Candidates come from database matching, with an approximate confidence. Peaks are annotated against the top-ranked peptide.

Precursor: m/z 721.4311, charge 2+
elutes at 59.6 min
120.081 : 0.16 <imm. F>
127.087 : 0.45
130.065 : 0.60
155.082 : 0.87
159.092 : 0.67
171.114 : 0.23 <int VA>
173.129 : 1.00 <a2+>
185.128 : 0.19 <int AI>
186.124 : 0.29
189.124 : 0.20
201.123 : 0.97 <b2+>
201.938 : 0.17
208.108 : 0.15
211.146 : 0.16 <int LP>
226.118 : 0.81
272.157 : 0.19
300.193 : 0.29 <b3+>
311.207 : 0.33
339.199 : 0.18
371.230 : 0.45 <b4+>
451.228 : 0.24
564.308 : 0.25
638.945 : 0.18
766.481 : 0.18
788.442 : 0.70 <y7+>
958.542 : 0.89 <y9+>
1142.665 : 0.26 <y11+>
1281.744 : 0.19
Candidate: TVVAIGLPANAFLR (strong, 85%)
Formula: C67H112N18O17
Calculated monoisotopic mass: 1440.8453 Da
Mass error: +1.6 ppm
Matched intensity: 47%
Backbone bonds with an ion: 5 of 13
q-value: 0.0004
Precursor neutral mass: 1440.848 Da
Termini: one end was not made by the enzyme

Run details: Digestion was done with trypsin. What were the spectra measured on? Q Exactive HF.